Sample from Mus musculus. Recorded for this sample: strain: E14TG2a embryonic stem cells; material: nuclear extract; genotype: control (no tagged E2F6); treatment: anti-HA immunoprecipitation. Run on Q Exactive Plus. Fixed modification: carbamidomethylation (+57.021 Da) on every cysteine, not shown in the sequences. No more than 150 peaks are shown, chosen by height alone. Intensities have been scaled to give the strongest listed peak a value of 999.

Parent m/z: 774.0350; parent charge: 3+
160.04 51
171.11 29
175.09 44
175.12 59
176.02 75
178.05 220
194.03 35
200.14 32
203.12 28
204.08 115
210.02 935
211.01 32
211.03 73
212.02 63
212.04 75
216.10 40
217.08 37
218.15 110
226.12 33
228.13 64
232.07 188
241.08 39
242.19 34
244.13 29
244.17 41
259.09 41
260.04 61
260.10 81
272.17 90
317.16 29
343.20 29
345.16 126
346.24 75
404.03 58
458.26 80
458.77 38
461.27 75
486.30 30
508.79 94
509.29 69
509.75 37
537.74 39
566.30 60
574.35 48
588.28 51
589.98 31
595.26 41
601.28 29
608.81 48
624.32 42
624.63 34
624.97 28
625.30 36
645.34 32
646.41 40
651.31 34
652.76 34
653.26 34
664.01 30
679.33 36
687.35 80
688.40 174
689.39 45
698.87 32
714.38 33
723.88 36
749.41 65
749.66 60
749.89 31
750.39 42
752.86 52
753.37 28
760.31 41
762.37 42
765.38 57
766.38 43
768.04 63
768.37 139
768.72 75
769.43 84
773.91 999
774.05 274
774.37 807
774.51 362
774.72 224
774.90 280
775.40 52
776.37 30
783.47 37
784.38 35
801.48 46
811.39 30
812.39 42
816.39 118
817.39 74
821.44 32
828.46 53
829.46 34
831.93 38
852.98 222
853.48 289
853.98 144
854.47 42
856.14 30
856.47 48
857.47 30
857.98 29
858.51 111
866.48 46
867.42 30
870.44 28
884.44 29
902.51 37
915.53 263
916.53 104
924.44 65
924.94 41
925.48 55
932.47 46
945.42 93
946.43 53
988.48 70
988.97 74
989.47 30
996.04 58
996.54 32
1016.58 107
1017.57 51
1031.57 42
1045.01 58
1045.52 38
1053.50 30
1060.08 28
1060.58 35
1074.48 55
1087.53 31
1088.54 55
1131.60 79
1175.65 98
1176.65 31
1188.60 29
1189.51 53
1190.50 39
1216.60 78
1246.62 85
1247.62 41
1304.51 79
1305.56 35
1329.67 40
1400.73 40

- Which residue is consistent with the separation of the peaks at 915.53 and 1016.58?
  A gap of 101.05 fits threonine (T), residue mass 101.05.

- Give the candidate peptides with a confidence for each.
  {"CAIKDVEEEDDTGGINLDKAK": 0.99}

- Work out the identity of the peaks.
  171.11 internal-GI; 200.14 y2-H2O; 204.08 a2; 216.10 internal-TGG; 217.08 internal-DT; 218.15 y2; 228.13 internal-IN; 232.07 b2; 241.08 internal-EE-H2O; 242.19 internal-IK; 244.13 internal-KD; 259.09 internal-EE; 317.16 a3; 343.20 internal-KDV; 345.16 b3; 346.24 y3; 458.26 y9²⁺; 458.77 y9²⁺ iso1; 461.27 y4; 508.79 y10²⁺; 509.29 y10²⁺ iso1; 537.74 b9²⁺; 566.30 y11²⁺; 574.35 y5; 588.28 b5; 595.26 b10²⁺; 652.76 b11²⁺; 653.26 b11²⁺ iso1; 679.33 y13-H2O²⁺; 687.35 b6; 688.40 y6; 689.39 y6 iso1; 752.86 y14²⁺; 753.37 y14²⁺ iso1; 760.31 b14²⁺; 768.04 precursor-H2O³⁺; 768.37 precursor-NH3³⁺; 783.47 y7-H2O; 801.48 y7; 816.39 b7; 817.39 b7 iso1; 858.51 y8; 915.53 y9; 916.53 y9 iso1; 924.44 y17²⁺; 924.94 y17²⁺ iso1; 945.42 b8; 946.43 b8 iso1; 988.48 y18²⁺; 988.97 y18²⁺ iso1; 989.47 y18²⁺ iso2; 1016.58 y10; 1017.57 y10 iso1; 1045.01 y19²⁺; 1045.52 y19²⁺ iso1; 1074.48 b9; 1131.60 y11; 1189.51 b10; 1190.50 b10 iso1; 1246.62 y12; 1247.62 y12 iso1; 1304.51 b11

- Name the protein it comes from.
  Probable ATP-dependent RNA helicase DDX10 (Ddx10, Q80Y44), residues 709 to 729.

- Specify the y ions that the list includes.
  y2, y3, y4, y5, y6, y7, y8, y9, y10, y11, y12, y14, y17, y18 and y19.